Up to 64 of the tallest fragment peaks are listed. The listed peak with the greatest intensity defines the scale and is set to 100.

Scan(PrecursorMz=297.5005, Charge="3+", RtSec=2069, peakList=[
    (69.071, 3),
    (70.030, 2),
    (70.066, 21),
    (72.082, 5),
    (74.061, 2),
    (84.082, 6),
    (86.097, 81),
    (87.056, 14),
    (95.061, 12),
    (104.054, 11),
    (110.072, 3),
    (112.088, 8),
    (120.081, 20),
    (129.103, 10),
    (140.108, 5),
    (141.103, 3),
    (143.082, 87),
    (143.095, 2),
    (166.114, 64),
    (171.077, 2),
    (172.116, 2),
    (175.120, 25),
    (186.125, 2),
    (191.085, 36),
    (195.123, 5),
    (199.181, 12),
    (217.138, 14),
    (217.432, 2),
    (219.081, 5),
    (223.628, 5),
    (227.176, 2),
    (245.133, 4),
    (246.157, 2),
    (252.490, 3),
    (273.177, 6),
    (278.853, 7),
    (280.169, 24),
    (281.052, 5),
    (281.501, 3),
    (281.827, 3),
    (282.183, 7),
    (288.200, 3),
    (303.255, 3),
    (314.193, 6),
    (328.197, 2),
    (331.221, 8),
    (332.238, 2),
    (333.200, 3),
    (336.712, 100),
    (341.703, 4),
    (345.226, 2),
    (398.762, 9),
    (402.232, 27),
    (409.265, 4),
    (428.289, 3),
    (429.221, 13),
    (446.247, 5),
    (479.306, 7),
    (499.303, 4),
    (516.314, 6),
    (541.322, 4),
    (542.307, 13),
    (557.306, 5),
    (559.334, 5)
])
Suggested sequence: SMIIDRR - near certain
PTMs: none
Formula: C36H67N13O11S
Calculated monoisotopic mass: 889.4804 Da
Backbone bonds with an ion: 6 of 6
Source protein: Plectin (PLEC, Q15149)
Location: 4329-4335
Order not shown by the fragments: none
Interpreted peaks: y1 (175.12), y2 (331.22), y2++ (166.11), y3 (446.25), y3++ (223.63), y4 (559.33), y4++ (280.17), y5++ (336.71), y6++ (402.23), b2 (219.08), y2-NH3 (314.19), y3-NH3 (429.22), y4-H2O (541.32), y4-NH3 (542.31), y5-NH3++ (328.20), a2 (191.09), internal II-CO (199.18), internal MI-CO (217.14), internal II (227.18), internal MI (245.13), immonium L/I (86.10), immonium M (104.05), immonium R-NH3 (112.09)

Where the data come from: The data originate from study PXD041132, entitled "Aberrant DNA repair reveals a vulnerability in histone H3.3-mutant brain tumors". The analysed material came from Homo sapiens. Sample details: strain: U2OS; material: cells (histone gel bands from total extract). Protease used: trypsin. The measurements used Q Exactive HF as the mass spectrometer and HCD for fragmentation.